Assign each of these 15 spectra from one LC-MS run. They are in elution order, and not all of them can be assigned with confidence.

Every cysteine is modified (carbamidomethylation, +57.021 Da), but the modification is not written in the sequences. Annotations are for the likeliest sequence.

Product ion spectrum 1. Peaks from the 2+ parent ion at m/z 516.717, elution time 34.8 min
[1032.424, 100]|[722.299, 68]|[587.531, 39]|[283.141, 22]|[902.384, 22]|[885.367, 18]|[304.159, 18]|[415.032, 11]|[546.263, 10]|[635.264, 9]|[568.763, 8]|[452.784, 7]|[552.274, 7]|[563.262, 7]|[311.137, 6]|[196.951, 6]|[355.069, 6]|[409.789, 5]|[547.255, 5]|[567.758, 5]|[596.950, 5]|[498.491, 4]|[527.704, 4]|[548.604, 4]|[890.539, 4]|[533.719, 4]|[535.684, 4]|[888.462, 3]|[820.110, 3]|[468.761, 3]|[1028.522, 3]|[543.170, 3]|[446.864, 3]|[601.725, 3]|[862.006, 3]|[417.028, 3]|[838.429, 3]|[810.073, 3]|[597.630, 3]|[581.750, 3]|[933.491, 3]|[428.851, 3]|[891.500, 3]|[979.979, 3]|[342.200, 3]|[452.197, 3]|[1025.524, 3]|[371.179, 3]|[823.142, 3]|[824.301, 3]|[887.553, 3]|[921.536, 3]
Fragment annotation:
ion	m/z
y2 +ER	304.159
y5 +SED	635.264
y6 +S	722.299
y7 +Y	885.367
b2 +FY	311.137
a2	283.141
p	1032.424
First choice: FYSSEDER - confident, 98%
Modified residues: none

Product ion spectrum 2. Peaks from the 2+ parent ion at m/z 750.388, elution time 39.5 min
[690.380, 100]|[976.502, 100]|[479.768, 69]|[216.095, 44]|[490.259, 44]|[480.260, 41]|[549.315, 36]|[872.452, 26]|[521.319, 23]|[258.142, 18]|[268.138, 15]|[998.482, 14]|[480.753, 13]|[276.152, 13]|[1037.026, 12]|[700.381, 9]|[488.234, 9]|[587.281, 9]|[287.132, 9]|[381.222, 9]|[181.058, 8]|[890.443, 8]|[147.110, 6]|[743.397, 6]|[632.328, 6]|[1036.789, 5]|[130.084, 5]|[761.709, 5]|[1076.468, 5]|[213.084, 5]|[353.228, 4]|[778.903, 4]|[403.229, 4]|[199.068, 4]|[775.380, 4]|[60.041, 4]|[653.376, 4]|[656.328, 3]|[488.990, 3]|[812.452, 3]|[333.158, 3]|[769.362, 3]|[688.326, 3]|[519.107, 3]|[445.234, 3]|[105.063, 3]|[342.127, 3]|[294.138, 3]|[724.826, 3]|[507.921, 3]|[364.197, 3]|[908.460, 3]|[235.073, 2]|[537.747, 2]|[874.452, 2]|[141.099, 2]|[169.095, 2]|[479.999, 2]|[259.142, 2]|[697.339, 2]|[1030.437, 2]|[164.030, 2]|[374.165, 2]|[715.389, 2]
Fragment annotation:
ion	m/z
y5	587.281
y6 +T	688.326
b8	812.452
First choice: KVLEDAGVTPDEAR - possible, 60%

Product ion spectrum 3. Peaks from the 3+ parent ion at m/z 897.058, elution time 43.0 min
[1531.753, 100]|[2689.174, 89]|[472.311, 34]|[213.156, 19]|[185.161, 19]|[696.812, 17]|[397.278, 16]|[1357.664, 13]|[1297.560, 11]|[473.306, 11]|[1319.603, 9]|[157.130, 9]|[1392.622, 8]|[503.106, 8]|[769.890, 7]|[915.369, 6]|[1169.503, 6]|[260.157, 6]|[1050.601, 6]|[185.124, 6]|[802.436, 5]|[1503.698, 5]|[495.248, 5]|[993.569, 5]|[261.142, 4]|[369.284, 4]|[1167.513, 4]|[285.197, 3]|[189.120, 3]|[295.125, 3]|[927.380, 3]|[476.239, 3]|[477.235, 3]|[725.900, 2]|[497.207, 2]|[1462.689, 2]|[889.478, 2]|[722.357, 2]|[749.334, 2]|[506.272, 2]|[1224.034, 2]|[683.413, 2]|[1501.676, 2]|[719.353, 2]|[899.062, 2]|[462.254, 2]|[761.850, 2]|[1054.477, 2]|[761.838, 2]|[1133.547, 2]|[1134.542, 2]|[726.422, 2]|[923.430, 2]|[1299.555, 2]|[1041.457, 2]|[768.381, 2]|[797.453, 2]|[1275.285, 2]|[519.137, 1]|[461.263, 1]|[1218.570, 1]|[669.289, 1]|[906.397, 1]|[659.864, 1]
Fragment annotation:
ion	m/z
y8	923.430
y10 +DE	1167.513
y12 +PQ	1392.622
y12++	696.812
b6	669.289
b8 +EE	927.380
b10 +IE	1169.503
b11 +Q	1297.560
y8-NH3	906.397
p	2689.174
First choice: NEPEAQEEIEQPQDETTESQTEK - probable, 90%
Modified residues: none

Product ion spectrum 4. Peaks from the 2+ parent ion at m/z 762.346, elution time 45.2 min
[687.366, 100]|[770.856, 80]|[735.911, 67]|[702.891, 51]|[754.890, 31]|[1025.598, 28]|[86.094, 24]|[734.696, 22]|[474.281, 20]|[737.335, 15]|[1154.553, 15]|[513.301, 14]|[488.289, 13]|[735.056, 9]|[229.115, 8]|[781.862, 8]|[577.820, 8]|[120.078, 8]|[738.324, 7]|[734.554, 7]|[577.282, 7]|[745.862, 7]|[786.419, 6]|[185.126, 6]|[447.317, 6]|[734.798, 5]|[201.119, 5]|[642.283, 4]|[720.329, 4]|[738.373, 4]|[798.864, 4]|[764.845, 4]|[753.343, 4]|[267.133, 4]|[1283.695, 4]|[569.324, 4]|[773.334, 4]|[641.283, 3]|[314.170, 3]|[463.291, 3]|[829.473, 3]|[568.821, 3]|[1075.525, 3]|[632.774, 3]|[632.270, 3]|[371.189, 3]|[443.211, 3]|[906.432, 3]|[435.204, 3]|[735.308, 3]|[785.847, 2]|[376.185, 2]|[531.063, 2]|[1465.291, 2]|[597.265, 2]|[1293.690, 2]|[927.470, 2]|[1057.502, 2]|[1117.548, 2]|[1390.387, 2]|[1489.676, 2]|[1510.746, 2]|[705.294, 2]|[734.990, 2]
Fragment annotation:
ion	m/z
y3 +MER	435.204
y6 +GEV	720.329
y8 +SV	906.432
y11++ +QSC	641.283
b3 +LEQ	371.189
b6 +SCS	705.294
y11-H2O++	632.270
y11-NH3++	632.774
p-H2O++	753.343
immonium L/I	86.094
First choice: LEQSCSVGEVMER - probable, 90%
Modified residues: only the fixed ones

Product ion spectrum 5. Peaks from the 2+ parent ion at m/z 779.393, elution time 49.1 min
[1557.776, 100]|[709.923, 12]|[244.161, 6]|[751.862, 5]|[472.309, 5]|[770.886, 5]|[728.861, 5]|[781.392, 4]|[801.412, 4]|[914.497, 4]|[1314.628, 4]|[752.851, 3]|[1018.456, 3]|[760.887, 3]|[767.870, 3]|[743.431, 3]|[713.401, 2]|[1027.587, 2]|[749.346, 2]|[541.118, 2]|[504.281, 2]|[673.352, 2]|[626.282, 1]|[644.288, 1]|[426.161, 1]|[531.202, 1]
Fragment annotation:
ion	m/z
y2 +PK	244.161
y6	673.352
y7 +Q	801.412
y8 +I	914.497
y9 +L	1027.587
b5	531.202
b6 +L	644.288
b12	1314.628
b4-H2O	426.161
b6-H2O	626.282
p-NH3++	770.886
p	1557.776
First choice: EANESLIQSNDIPK - probable, 90%
Modified residues: none

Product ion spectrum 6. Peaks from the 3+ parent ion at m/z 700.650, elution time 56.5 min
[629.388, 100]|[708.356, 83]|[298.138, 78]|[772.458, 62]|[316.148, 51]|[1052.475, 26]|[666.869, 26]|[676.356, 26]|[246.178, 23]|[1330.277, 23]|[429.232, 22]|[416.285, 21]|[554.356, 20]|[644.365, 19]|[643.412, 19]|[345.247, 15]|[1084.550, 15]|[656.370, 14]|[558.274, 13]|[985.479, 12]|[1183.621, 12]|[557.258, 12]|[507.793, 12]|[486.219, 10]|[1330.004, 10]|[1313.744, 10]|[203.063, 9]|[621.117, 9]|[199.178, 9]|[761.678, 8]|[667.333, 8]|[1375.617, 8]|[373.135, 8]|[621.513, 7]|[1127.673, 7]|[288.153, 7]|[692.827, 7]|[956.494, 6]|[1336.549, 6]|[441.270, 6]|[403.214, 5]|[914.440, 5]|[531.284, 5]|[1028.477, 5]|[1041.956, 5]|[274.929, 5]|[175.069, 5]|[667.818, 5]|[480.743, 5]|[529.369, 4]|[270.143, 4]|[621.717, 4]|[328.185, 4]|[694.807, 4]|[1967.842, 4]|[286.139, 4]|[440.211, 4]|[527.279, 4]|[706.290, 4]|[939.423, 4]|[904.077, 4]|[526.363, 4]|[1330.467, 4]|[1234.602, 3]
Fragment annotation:
ion	m/z
y5	531.284
y6 +L	644.365
y12	1234.602
y11-H2O++	527.279
First choice: MDVTNSSMYDGPTGLGEAVR - possible, 60%

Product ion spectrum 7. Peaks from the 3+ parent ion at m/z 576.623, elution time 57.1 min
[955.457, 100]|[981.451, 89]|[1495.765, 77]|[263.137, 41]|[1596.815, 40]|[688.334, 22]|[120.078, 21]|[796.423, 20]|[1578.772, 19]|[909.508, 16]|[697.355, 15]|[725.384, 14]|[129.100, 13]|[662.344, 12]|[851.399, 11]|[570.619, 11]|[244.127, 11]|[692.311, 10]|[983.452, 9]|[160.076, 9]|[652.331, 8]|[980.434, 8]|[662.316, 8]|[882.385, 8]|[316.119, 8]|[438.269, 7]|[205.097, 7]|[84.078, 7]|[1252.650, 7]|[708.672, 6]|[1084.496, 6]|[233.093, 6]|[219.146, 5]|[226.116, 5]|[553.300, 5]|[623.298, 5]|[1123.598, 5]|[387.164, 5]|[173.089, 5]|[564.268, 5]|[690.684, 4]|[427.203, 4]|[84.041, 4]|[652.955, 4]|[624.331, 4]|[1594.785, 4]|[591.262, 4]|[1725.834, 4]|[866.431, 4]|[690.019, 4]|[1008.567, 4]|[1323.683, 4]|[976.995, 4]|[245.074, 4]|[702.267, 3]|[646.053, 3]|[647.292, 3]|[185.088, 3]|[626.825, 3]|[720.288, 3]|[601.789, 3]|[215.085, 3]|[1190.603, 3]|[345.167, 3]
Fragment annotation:
ion	m/z
y3 +KYK	438.269
y4 +D	553.300
y5 +A	624.331
y6 +T	725.384
y7 +A	796.423
y8 +L	909.508
y9 +V	1008.567
y10 +D	1123.598
y11 +E	1252.650
y11++	626.825
y12 +A	1323.683
y12++	662.344
y14 +TA	1495.765
y15 +T	1596.815
b2 +MT	233.093
b7	720.288
b2-H2O	215.085
p-H2O+++	570.619
First choice: MTTAAEDVLATADKYK - confident, 99%
Modified residues: none

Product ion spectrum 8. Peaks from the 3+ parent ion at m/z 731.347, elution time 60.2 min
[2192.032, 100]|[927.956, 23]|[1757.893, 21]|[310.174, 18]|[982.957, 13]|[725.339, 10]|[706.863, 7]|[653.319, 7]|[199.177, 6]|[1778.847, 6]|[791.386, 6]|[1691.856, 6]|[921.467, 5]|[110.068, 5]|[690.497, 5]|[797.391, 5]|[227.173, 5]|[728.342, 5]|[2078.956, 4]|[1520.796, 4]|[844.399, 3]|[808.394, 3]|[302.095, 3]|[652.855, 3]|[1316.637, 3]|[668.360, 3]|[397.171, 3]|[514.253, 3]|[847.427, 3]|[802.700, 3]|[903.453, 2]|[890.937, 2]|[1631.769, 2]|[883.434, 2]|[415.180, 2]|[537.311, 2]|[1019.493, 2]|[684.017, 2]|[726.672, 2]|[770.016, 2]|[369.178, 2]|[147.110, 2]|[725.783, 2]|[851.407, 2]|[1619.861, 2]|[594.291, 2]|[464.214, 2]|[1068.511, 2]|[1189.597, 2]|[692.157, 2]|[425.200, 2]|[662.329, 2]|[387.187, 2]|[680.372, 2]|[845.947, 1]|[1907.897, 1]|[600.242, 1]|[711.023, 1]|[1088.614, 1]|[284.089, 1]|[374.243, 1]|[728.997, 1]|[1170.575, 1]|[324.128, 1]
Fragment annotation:
ion	m/z
y4	374.243
y8	883.434
y10 +AN	1068.511
y12 +FT	1316.637
y15 +DSL	1631.769
y16 +F	1778.847
y17 +E	1907.897
y18++ +G	982.957
y19 +N	2078.956
y7-NH3++	369.178
b4-NH3	397.171
p-H2O+++	725.339
p	2192.032
First choice: LNGEFDSLFTANEENHGGIK - probable, 90%
Modified residues: none

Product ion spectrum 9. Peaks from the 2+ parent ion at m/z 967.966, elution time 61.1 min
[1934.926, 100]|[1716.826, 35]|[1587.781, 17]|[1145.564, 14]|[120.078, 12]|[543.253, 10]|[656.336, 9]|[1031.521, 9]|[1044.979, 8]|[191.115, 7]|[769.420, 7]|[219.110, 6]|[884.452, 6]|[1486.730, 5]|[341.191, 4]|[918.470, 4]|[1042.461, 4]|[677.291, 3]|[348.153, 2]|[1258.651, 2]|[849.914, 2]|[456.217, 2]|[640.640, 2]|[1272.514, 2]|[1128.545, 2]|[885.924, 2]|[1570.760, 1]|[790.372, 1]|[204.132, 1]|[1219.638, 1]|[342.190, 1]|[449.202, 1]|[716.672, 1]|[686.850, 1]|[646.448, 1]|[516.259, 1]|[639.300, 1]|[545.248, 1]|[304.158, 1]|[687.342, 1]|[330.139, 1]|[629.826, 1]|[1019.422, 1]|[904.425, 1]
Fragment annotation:
ion	m/z
y2 +GK	204.132
y3 +H	341.191
y4 +D	456.217
y5 +S	543.253
y6 +L	656.336
y7 +L	769.420
y8 +D	884.452
y9 +F	1031.521
y9++	516.259
y10 +N	1145.564
y11 +L	1258.651
y11++	629.826
y12++ +N	686.850
y13 +N	1486.730
y14 +T	1587.781
y15 +E	1716.826
b2 +FA	219.110
b3 +E	348.153
b4 +T	449.202
b6 +NN	677.291
b7 +L	790.372
b8 +N	904.425
y6-NH3	639.300
y10-NH3	1128.545
y14-NH3	1570.760
y15-H2O++	849.914
b3-H2O	330.139
b16-H2O++	885.924
a2	191.115
p	1934.926
First choice: FAETNNLNFDLLSDHGK - confident, 99%
Modified residues: none

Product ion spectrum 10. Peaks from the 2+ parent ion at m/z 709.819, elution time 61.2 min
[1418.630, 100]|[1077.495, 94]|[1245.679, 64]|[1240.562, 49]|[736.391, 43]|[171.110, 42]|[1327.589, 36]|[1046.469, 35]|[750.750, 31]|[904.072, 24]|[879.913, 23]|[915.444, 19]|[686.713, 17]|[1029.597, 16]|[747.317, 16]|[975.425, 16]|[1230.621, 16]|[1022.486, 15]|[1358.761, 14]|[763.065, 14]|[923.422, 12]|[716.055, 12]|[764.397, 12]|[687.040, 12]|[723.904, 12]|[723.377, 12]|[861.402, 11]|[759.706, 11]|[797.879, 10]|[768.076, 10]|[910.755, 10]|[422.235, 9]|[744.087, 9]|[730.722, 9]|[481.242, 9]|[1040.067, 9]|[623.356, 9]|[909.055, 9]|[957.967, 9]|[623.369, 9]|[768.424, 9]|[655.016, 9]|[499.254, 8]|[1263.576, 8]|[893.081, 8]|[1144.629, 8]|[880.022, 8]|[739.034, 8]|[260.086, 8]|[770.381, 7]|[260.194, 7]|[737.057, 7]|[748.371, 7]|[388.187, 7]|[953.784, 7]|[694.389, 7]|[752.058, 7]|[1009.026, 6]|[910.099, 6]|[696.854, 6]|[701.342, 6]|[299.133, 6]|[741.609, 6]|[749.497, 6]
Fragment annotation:
ion	m/z
y5	747.317
y7 +DL	975.425
y8 +A	1046.469
b3 +DGS	260.086
p	1418.630
First choice: DGSLADLYMYDR - probable, 90%
Modified residues: none

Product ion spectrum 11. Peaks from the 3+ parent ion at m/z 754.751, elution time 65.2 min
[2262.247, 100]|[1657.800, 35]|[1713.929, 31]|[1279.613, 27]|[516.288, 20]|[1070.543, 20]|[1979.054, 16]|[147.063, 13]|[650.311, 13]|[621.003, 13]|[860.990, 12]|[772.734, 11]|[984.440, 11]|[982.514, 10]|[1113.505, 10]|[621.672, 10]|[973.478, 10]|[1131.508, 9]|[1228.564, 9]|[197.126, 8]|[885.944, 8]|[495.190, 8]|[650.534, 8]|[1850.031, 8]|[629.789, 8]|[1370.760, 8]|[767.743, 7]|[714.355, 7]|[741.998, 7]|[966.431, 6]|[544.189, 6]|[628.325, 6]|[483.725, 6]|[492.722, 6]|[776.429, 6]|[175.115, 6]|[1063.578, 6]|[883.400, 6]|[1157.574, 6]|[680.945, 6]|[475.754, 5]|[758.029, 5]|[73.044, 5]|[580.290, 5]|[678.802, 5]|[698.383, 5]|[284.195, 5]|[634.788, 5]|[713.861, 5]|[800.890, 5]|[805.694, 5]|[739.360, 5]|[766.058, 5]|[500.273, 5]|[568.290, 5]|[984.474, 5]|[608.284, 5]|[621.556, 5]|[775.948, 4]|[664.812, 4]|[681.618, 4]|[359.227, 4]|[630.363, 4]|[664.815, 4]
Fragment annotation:
ion	m/z
y15++	775.948
y17++ +GI	860.990
y18 +E	1850.031
y19 +E	1979.054
b3 +GLI	284.195
p	2262.247
First choice: GLIEEGIALNDRLPVNPSGGLK - possible, 60%

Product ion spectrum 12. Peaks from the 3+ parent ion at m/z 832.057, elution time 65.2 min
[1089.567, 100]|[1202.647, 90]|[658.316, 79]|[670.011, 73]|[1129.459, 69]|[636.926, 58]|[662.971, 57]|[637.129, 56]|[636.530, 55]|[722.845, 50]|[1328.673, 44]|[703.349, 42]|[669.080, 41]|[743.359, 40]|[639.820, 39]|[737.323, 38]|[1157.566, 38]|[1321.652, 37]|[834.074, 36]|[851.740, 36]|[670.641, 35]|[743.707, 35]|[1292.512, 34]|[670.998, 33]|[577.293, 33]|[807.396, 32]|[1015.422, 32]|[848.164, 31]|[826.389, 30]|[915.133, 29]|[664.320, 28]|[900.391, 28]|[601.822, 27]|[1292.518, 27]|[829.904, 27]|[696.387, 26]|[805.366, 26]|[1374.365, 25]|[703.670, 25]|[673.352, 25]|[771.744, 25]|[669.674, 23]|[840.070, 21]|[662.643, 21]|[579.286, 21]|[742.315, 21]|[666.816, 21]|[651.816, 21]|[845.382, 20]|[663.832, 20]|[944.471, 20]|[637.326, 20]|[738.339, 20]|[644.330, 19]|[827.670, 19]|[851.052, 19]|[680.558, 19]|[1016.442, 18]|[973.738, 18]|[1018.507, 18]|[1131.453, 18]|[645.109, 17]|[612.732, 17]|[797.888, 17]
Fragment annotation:
ion	m/z
y5	577.293
y6 +C	737.323
y7 +Y	900.391
y8 +D	1015.422
y9 +N	1129.459
y10 +Y	1292.518
b10	1018.507
b11 +A	1089.567
b12 +L	1202.647
b12++	601.822
b15++ +YND	797.888
b9-NH3	944.471
p-NH3+++	826.389
First choice: KGDGVLIDYGALYNDYCSDVTR - probable, 90%
Modified residues: only the fixed ones

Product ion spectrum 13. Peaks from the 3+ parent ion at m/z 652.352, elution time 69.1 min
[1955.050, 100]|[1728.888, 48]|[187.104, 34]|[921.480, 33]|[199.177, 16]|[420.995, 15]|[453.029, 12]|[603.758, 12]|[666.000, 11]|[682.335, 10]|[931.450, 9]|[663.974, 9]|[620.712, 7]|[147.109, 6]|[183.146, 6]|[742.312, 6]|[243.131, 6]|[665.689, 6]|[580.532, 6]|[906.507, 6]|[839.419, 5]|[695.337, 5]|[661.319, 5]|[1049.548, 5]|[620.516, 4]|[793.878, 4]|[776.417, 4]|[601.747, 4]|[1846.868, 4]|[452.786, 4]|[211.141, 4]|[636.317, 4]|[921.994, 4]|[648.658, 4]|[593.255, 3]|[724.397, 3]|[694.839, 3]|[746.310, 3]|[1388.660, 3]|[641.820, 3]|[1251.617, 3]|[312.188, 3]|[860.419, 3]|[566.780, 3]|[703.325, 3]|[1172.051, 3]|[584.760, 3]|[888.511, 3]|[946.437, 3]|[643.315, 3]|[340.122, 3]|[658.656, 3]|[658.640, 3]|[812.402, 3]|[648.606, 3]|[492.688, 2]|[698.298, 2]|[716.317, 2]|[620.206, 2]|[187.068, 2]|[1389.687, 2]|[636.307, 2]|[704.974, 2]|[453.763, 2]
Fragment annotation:
ion	m/z
y6	724.397
y7 +D	839.419
y9 +PL	1049.548
y11 +SD	1251.617
y12 +H	1388.660
y12++	694.839
y15 +NLI	1728.888
y16++ +I	921.480
b8	906.507
b8++	453.763
b8-H2O	888.511
a2	199.177
p	1955.050
y12++ M+1	695.337
First choice: LINLIHSDPLDYIATEK - probable, 90%
Modified residues: none

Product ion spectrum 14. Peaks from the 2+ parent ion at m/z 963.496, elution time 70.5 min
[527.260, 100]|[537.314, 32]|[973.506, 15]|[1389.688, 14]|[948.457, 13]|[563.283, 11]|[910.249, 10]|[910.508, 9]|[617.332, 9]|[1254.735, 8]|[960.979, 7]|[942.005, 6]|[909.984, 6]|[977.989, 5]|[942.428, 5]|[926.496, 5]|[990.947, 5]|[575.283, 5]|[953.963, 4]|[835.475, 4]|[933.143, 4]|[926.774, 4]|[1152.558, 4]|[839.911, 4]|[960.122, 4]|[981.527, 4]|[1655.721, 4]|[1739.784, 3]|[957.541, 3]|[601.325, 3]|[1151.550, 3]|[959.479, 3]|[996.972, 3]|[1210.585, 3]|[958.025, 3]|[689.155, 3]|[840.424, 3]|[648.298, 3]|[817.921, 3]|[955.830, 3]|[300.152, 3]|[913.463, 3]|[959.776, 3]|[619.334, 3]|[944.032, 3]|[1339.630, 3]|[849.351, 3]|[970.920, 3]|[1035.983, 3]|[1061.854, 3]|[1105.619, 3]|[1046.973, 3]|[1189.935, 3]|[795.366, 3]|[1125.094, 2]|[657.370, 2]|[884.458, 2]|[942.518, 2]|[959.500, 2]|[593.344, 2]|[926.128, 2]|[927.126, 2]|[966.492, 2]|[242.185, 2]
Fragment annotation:
ion	m/z
y5	537.314
y8 +QGI	835.475
b13	1389.688
First choice: DNVSLGMFNLQGIPPAPR - possible, 60%

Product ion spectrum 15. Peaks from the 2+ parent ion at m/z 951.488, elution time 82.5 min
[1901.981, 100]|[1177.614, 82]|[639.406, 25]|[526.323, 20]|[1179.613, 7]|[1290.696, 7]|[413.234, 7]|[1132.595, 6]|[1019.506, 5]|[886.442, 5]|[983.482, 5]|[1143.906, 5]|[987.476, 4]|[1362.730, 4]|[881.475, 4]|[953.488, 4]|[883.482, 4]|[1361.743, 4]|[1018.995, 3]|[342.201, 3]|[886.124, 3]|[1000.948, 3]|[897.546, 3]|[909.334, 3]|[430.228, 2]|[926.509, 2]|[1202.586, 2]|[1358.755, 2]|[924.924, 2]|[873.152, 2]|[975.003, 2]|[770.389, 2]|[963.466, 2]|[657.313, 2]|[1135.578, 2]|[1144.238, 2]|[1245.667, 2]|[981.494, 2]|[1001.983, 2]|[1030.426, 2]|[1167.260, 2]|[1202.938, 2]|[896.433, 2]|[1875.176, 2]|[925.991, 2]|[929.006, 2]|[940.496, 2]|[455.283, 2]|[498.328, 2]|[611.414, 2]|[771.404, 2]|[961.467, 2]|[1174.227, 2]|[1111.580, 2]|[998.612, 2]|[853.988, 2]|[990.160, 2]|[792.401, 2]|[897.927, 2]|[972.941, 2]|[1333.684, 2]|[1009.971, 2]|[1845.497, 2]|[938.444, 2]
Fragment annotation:
ion	m/z
y9	1019.506
y10 +L	1132.595
y11 +L	1245.667
y12 +L	1358.755
b6	657.313
b7 +L	770.389
b8 +L	883.482
b10 +ID	1111.580
p	1901.981
First choice: EGEEVLLLIDGPFDDLK - probable, 90%
Modified residues: none

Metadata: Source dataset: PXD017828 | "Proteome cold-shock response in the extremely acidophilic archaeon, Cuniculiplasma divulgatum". The sample originates from Cuniculiplasma divulgatum. Conditions of this sample: strain: S5 (JCM 30642T); material: cells; medium: modified DSMZ medium 88. The sample was digested using trypsin.